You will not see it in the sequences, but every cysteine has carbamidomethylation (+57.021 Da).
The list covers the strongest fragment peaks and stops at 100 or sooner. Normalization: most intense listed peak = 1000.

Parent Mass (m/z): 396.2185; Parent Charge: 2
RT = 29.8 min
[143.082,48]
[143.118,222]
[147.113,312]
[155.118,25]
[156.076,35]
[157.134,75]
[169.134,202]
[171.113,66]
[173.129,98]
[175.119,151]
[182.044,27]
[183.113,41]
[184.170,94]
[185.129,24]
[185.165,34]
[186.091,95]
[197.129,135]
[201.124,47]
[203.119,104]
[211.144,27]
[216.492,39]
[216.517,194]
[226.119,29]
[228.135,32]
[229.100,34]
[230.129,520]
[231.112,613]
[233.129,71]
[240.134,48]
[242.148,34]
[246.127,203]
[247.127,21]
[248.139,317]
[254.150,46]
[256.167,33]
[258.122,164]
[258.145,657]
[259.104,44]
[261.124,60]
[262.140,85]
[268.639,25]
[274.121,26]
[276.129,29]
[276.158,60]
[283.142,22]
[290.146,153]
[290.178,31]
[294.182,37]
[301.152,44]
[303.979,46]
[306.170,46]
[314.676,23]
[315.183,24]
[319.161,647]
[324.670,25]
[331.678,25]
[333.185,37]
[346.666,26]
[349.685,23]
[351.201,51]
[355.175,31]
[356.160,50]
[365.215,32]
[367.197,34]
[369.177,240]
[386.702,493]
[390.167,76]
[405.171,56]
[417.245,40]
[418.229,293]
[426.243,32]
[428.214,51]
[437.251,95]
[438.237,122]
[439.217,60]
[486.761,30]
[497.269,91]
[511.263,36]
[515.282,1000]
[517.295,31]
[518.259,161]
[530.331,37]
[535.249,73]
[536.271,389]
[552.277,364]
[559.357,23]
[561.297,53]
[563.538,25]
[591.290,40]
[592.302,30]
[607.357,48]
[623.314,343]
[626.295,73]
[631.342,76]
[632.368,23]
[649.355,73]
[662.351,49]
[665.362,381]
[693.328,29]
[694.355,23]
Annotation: {"y1+": 147.11, "y2+": 276.16, "y3+": 439.22, "y4+": 536.27, "y4++": 268.64, "y5+": 649.36, "b2+": 143.08, "b3+": 256.17, "y2-H2O+": 258.15, "y4-H2O+": 518.26, "y5-H2O+": 631.34}
Proposed sequence: AAIPYEK
Confidence: very high, 98%
Modifications: none
Formula: C37H58N8O11
Calculated mass: 790.4225 Da
Precursor mass error: -0.1 ppm
Intensity explained: 16%
Bonds covered: 5 of 6
Source protein: CD302 antigen (CD302, A8WH74)
Protein positions: 155-161
Protein's organism: Bos taurus
Neutral mass: 790.422 Da
Residues whose order the peaks leave open: none
Probable co-eluting peptide: QFPVGDK (2+, m/z 395.71): y2+ 262.14, y3+ 319.16, y4+ 418.23, y5+ 515.28, y6+ 662.35

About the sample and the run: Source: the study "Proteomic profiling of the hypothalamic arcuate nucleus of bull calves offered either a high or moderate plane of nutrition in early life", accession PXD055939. The specimen is from Bos taurus. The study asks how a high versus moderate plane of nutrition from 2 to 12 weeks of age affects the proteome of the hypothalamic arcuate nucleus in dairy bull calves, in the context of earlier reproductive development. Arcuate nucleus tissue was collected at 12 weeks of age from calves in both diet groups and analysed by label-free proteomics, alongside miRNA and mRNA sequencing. The sample: material: hypothalamic arcuate nucleus. Proteins were proteolysed with trypsin. The measurements used Q Exactive HF as the mass spectrometer and HCD for fragmentation.